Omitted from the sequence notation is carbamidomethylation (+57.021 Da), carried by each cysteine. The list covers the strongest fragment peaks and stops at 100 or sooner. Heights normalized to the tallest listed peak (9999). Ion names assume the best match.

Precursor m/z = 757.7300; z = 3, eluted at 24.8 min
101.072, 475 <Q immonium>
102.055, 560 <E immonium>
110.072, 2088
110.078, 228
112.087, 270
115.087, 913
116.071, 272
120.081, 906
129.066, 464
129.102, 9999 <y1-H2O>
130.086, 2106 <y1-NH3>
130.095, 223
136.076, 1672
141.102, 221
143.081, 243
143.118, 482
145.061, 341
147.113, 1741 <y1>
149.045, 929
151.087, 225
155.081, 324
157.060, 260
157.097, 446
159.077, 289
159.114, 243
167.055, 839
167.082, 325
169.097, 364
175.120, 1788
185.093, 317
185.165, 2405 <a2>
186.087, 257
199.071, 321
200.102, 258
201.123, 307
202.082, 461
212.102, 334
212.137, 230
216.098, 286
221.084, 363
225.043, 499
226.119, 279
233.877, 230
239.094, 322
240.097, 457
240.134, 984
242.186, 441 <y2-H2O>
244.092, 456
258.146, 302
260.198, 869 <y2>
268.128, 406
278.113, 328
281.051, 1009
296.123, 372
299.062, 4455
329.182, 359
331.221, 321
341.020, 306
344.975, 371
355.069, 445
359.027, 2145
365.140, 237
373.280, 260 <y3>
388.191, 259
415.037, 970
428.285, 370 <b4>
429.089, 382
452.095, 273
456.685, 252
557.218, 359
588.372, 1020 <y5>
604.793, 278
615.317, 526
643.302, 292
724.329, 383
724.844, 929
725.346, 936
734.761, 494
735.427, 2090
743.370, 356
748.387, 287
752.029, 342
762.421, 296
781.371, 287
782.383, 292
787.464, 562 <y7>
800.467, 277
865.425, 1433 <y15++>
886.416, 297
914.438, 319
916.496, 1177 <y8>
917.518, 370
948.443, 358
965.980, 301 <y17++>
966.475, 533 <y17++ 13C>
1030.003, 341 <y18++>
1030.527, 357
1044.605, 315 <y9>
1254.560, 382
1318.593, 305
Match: VLKSNPSENEEKEAQSQLIK (secure, 99%)
Modifications: none; Elemental formula: C96H163N27O36; Cleavages seen: 11 of 19; Species: Homo sapiens; Precursor neutral mass: 2270.168 Da

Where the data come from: Source organism: Homo sapiens. enzyme=trypsin. The technique used to fragment the peptides was HCD.